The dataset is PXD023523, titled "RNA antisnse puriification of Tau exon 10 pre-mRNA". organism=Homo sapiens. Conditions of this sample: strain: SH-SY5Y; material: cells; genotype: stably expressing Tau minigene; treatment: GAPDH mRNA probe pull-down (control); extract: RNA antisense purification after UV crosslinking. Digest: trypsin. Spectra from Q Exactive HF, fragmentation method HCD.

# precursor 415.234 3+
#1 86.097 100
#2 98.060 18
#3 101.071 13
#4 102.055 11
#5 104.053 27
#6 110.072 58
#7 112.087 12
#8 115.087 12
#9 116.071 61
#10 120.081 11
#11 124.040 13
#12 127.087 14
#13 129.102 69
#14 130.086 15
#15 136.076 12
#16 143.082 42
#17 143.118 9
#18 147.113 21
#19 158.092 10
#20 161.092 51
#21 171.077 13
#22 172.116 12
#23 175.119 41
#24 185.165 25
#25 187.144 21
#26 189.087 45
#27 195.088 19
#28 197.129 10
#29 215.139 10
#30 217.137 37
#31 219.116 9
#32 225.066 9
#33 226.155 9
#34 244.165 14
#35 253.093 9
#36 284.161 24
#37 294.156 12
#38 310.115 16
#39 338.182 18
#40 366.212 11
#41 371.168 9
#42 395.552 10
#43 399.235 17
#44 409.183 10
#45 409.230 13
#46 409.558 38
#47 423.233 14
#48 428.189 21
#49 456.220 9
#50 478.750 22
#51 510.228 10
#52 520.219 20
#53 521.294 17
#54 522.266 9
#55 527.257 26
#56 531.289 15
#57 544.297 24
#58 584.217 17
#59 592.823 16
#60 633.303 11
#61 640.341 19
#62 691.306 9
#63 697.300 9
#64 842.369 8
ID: RLEASRDQLR
Assignment confidence: 0.98
PTMs: none
Chemical formula: C50H90N20O17
Share of listed intensity explained: 26%
Bond coverage: 5 of 9
Source protein: Threonine--tRNA ligase, mitochondrial (TARS2, Q9BW92)
Measured neutral mass: 1242.680 Da
Order not fixed by the main ion series: L2-E3, A4-R6, D7-Q8
Assignments:
y1: 175.119
y4: 531.289
y7++: 423.233
y9++: 544.297
b3: 399.235
b8++: 478.750
y1-NH3: 158.092
b2-NH3++: 127.087
parent-H2O+++: 409.230
parent-NH3+++: 409.558
L/I immonium: 86.097
Q immonium: 101.071
E immonium: 102.055
R-NH3 immonium: 112.087